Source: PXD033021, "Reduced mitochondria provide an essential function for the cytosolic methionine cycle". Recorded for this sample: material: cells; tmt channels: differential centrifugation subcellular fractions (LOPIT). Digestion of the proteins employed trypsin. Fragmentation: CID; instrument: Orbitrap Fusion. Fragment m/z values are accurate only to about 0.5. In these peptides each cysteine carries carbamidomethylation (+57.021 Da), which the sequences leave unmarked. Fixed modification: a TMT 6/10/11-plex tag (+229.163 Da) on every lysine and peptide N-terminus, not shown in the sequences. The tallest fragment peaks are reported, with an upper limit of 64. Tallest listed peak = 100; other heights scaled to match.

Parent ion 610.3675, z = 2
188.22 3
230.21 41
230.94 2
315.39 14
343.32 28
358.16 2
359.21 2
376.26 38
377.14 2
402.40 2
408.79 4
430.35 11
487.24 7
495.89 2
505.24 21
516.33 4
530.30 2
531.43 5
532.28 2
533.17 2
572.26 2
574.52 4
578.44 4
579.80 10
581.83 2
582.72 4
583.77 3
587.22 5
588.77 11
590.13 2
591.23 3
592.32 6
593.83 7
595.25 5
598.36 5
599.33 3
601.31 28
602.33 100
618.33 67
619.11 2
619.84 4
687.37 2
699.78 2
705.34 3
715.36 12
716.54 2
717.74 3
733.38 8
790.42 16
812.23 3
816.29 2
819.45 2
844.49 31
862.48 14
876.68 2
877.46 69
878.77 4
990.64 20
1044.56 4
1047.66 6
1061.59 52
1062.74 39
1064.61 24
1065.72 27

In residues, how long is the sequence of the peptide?
Length: 7 residues.

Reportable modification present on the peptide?
None to report.

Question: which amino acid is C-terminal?
Lysine, i.e. K.

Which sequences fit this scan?
ISGDLEK
Probability correct: 0.99

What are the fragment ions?
y1 +K = 376.26 | y2 +E = 505.24 | y3 +L = 618.33 | y4 +D = 733.38 | y5 +G = 790.42 | y6 +S = 877.46 | b1 +I = 343.32 | b2 +S = 430.35 | b4 +GD = 602.33 | b5 +L = 715.36 | b6 +E = 844.49 | y1 M+1 = 377.14 | b5 M+1 = 716.54